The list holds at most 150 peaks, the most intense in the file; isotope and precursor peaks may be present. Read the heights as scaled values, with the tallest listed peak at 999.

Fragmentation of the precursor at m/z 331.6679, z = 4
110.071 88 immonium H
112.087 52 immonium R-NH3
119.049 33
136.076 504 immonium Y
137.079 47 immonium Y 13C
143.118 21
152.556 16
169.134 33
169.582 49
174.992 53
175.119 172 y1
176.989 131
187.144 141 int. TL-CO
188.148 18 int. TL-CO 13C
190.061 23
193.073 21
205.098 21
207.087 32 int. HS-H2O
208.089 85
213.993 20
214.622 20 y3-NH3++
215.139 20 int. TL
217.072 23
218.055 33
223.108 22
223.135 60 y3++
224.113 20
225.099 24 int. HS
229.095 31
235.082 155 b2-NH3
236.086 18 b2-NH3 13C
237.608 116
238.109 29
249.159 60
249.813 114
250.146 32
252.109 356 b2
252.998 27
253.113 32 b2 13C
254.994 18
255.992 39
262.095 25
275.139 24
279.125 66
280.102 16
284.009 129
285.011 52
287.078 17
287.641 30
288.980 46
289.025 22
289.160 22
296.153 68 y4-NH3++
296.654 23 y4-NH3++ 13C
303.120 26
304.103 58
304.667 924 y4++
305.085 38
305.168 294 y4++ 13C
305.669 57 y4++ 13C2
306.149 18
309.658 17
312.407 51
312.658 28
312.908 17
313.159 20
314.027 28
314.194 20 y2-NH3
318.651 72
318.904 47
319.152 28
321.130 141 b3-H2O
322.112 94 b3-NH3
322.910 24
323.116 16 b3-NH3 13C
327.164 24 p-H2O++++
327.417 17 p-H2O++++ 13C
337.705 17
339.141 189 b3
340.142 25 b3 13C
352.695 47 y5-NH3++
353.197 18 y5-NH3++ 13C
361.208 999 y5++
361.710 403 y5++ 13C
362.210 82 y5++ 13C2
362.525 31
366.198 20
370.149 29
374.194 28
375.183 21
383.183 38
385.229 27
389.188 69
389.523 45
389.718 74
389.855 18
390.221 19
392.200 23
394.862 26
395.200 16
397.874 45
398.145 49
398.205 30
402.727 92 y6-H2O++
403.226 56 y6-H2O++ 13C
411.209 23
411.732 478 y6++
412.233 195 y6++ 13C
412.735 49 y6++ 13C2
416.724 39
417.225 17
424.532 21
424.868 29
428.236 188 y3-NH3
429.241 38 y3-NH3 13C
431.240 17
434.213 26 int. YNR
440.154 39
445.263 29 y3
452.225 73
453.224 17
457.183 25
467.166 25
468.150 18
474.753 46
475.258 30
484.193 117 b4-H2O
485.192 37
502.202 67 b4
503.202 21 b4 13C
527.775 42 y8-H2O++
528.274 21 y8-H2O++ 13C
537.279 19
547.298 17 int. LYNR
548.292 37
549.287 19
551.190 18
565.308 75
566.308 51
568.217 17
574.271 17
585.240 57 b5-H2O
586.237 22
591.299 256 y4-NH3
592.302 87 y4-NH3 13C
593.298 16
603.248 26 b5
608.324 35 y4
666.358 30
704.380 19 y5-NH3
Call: NHSYTLYNRR (0.99)
Mods: none
Calculated mass: 1322.6480 Da
Matched intensity: 68%
Cleavages seen: 7 of 9
From protein: Melanoma-associated antigen E1 (MAGEE1, Q9HCI5)
Protein positions: 809-818
Organism: Homo sapiens
Order not shown by the fragments: N1-H2, N8-R9

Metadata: The analysed material came from Homo sapiens. Enzyme: trypsin. Peptides were fragmented with HCD.